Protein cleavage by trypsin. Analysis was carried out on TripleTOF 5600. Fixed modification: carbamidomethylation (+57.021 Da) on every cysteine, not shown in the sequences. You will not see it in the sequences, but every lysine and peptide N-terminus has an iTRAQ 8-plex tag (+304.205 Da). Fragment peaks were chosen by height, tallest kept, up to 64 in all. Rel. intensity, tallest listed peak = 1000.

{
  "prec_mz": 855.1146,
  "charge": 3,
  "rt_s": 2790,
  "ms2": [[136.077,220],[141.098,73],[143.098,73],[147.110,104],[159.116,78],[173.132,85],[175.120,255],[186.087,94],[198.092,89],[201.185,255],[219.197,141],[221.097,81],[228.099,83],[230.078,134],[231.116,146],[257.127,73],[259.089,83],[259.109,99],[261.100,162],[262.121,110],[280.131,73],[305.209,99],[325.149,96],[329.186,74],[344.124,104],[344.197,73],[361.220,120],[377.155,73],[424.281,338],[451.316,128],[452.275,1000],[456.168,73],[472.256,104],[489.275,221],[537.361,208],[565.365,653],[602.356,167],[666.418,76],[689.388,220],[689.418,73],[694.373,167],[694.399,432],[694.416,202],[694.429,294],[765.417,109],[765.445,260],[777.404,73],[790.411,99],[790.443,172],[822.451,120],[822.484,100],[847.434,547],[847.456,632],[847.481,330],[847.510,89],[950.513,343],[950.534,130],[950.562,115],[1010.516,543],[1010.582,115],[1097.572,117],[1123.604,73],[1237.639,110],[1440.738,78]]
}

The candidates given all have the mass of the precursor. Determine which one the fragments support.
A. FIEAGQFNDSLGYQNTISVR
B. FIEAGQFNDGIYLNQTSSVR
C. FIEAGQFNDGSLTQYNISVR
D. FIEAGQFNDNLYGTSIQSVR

D fits best.

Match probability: 0.99
Identified fragments:
m/z 175.120: y1
m/z 361.220: y3
m/z 489.275: y4
m/z 602.356: y5
m/z 689.388: y6
m/z 790.443: y7
m/z 847.456: y8
m/z 1010.516: y9
m/z 1123.604: y10
m/z 1237.639: y11
m/z 452.275: b1
m/z 565.365: b2
m/z 694.416: b3
m/z 765.445: b4
m/z 822.451: b5
m/z 950.534: b6
m/z 1097.572: b7
m/z 344.197: y3-17
m/z 472.256: y4-17
m/z 424.281: a1
m/z 537.361: a2
m/z 666.418: a3
m/z 186.087: int GQ
m/z 136.077: immonium Y
m/z 305.209: intact tag